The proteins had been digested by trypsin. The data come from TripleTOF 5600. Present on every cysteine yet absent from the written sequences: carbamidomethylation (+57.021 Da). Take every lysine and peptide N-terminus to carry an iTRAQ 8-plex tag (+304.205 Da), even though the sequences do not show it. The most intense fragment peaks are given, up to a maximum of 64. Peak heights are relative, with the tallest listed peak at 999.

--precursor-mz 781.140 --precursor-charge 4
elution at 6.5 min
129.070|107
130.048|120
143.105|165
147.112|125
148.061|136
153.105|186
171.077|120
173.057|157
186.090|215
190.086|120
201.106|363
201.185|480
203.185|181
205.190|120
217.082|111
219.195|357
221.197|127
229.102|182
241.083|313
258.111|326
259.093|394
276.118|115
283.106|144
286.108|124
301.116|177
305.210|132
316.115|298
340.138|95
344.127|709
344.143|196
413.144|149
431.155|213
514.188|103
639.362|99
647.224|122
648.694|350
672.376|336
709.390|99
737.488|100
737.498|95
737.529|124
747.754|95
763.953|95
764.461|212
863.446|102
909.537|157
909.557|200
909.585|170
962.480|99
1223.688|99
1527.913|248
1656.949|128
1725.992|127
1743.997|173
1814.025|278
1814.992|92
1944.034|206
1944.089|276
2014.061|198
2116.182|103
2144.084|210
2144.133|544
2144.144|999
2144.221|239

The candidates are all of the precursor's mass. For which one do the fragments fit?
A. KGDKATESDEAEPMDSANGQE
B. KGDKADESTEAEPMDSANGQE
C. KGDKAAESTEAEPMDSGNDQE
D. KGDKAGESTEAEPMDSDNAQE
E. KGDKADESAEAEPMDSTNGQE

Chosen: E (KGDKADESAEAEPMDSTNGQE). b and y ions matched: 3 for A, 7 for B, 3 for C, 5 for D and 12 for E.

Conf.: 99%
Peak identities: 148.06 [y1+], 276.12 [y2+], 909.56 [b3+], 1527.91 [b6+], 764.46 [b6++], 1656.95 [b7+], 1744.00 [b8+], 1944.09 [b10+], 648.69 [b10+++], 672.38 [b11+++], 2144.14 [b12+], 747.75 [b13+++], 130.05 [y1-H2O+], 258.11 [y2-H2O+], 259.09 [y2-NH3+], 316.12 [y3-NH3+], 1725.99 [b8-H2O+], 344.13 [int PMD], 431.16 [int PMDS], 305.21 [intact tag]